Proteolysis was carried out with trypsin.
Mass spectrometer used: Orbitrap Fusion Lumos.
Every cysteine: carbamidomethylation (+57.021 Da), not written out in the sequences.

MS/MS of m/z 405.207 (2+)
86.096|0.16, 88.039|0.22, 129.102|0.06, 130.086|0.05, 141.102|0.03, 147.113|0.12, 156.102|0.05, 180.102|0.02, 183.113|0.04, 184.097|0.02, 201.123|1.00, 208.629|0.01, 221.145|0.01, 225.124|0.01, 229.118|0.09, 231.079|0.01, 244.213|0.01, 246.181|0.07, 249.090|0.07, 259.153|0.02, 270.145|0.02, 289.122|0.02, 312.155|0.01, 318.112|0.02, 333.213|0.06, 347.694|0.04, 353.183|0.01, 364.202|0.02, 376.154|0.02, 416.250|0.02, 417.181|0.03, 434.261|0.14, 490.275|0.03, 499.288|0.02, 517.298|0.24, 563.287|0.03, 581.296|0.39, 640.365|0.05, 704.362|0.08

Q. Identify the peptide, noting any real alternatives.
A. DIM[+15.9949]TSVK [99%]

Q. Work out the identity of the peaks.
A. 147.113 -> y1+, 246.181 -> y2+, 333.213 -> y3+, 434.261 -> y4+, 581.296 -> y5+, 347.694 -> y6++, 229.118 -> b2+, 376.154 -> b3+, 129.102 -> y1-H2O+, 130.086 -> y1-NH3+, 416.250 -> y4-H2O+, 208.629 -> y4-H2O++, 517.298 -> y5-CH4SO+, 563.287 -> y5-H2O+, 312.155 -> b3-CH4SO+, 88.039 -> a1+, 201.123 -> a2+, 231.079 -> internal-M[+15.9949]T-H2O, 249.090 -> internal-M[+15.9949]T, 86.096 -> imm. L/I

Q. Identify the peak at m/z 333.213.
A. m/z 333.213 is labelled y3+, which refers to the last 3 residues (SVK), charge 1+.